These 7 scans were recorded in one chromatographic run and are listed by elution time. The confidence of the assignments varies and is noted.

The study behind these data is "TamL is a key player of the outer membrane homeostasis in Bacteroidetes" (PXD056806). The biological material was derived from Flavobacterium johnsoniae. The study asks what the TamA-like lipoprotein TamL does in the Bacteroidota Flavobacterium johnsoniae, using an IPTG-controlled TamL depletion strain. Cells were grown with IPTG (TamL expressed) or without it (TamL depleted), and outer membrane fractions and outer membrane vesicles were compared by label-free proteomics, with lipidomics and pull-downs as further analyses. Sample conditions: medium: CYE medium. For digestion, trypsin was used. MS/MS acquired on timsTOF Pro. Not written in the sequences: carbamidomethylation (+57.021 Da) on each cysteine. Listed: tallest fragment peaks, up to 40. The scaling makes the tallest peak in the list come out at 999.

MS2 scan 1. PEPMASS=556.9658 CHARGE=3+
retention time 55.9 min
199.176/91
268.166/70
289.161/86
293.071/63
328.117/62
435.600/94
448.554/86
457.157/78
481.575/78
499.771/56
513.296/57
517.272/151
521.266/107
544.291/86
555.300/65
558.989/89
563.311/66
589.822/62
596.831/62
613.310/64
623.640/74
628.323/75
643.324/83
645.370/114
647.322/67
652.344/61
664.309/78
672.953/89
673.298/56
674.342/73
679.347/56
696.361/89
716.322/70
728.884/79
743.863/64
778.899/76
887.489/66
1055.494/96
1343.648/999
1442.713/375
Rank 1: LIVPDDEEIKIN[Deamidated]NR
Reliability: 0.60
Other possibilities: LIVPDDEEIKINN[Deamidated]R (confidence 0.10)
Marked peaks, assuming the first: y11 at 1343.648; y12 at 1442.713; y4 at 517.272; y5 at 645.370; y2 at 289.161; y11 3+ at 448.554; int(PDDE) at 457.157; y12 3+ at 481.575; y7 at 887.489; y8-H2O 2+ at 499.771

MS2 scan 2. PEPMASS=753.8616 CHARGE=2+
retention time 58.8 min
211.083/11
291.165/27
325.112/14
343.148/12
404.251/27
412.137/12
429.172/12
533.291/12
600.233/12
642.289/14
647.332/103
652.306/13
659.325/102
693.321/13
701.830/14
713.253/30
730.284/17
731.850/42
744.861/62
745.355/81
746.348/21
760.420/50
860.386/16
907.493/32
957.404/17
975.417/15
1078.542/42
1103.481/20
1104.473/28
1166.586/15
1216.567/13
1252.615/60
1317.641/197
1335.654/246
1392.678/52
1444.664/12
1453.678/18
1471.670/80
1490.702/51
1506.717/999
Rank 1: NGT[Dehydrated]SSGNFLNELSGK
Reliability: 0.85
Other possibilities: n/a
Modified residues: dehydration on T3; Matched intensity: 85%; Cleavages seen: 10 of 14; Residues whose order the peaks leave open: G6-N7, S13-K15
Marked peaks: parent at 1506.717; y13 at 1335.654; y13-H2O at 1317.641; y6 at 647.332; y13-H2O 2+ at 659.325; parent-NH3 2+ at 745.355; parent-H2O 2+ at 744.861; y12 at 1252.615; y14 at 1392.678; y7 at 760.420; y10 at 1078.542; y8 at 907.493; y3 at 291.165; y4 at 404.251; b11 at 1103.481; b8-NH3 at 730.284; b10-NH3 at 957.404; b9 at 860.386; b4-NH3 at 325.112; b12 at 1216.567; b7 at 600.233; b5 at 429.172; y5 at 533.291

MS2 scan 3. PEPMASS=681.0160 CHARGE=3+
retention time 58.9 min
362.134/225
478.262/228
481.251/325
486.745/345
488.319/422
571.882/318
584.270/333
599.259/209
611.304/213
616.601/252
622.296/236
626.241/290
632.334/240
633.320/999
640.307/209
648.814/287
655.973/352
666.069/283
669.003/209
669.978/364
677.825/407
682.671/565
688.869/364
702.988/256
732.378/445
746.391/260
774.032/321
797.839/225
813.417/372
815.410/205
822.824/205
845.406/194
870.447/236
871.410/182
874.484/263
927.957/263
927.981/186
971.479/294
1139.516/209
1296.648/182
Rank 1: VSDLYSKPYNQISEQ[Deamidated]LR
Reliability: 0.75
Other possibilities: n/a
Marked peaks: y5 at 633.320; y12 2+ at 732.378; y11 2+ at 688.869; y16 2+ at 971.479; y15 2+ at 927.957; y6 at 746.391; y14 2+ at 870.447

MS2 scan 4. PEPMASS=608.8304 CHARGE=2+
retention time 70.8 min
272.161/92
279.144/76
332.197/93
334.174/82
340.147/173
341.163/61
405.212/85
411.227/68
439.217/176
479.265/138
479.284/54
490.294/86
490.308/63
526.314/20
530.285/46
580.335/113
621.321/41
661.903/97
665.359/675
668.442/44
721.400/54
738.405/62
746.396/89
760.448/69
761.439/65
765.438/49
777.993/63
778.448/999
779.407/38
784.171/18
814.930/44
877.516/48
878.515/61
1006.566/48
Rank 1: [Glu->pyro-Glu]-EVEVLSVFANK
Reliability: 0.75
Other possibilities: n/a
Marked peaks: y7 at 778.448; y6 at 665.359; b4 at 439.217; b3 at 340.147; y4 at 479.265; y3 at 332.197; int(SVFA) at 405.212; y7-H2O at 760.448; a4 at 411.227; b7 at 738.405; y8 at 877.516; y9 at 1006.566; b6-H2O at 621.321

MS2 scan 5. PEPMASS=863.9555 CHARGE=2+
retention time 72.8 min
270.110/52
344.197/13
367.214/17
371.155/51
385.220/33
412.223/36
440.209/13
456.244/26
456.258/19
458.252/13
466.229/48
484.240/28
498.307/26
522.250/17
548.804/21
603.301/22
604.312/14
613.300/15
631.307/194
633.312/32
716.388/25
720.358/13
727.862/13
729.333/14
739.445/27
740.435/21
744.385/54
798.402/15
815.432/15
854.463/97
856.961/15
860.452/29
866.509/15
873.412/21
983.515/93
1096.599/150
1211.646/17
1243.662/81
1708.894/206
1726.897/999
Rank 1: PGDTLFLEDQLIHTK
Reliability: 0.99
Other possibilities: n/a
Modified residues: none; Matched intensity: 78%; Cleavages seen: 10 of 14; Residues whose order the peaks leave open: G2-D3, Q10-L11, H13-K15
Marked peaks: parent at 1726.897; b6 at 631.307; y9 at 1096.599; y7 at 854.463; y8 at 983.515; y10 at 1243.662; b7 at 744.385; b3 at 270.110; b4 at 371.155; b5-H2O at 466.229; y3 at 385.220; b5 at 484.240; y6 at 739.445; y4 at 498.307; a5 at 456.244; y9 2+ at 548.804; y3-H2O at 367.214; b6-H2O at 613.300; y14 2+ at 815.432

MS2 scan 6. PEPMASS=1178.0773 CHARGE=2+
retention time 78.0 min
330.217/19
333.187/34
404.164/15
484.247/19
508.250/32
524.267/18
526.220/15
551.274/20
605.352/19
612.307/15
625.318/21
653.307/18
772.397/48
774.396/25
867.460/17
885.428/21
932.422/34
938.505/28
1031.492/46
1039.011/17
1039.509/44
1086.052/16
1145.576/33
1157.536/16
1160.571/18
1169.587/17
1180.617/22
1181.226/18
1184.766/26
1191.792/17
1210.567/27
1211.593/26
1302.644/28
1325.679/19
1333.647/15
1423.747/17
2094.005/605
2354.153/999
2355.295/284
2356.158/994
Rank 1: LFPGDEICVIGTDAQ[Deamidated]ITEFTK
Reliability: 0.70
Other possibilities: n/a
Marked peaks: b7 at 772.397; b9 at 1031.492; b8 at 932.422; b12 at 1302.644; y11 at 1211.593; y5 at 625.318; a3 at 330.217; y4 at 524.267; y7 at 867.460; y19-H2O 2+ at 1039.011; y13 at 1423.747

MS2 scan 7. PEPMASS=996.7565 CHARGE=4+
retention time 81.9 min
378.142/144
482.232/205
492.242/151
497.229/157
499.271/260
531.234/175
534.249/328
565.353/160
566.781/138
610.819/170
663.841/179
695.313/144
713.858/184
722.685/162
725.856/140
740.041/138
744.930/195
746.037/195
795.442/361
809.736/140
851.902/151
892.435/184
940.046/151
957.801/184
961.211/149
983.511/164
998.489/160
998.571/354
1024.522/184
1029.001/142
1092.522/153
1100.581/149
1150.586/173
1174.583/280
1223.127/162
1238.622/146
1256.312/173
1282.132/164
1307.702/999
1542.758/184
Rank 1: TTVTNFGLAHVANVDPFYNTALAGSNPNLTSPLSFGFK picked at isotope +1
Reliability: 0.35
Other possibilities: TTVTNFGLAHVANVDPFYN[Deamidated]TALAGSNPNLTSPLSFGFK (confidence 0.10); TTVTNFGLAHVAN[Deamidated]VDPFYNTALAGSNPNLTSPLSFGFK (confidence 0.05)
Marked peaks, assuming the first: y12 at 1307.702; y7 at 795.442; b10-H2O at 1024.522; b30-NH3 2+ at 1542.758; b13 2+ at 663.841; y9 at 983.511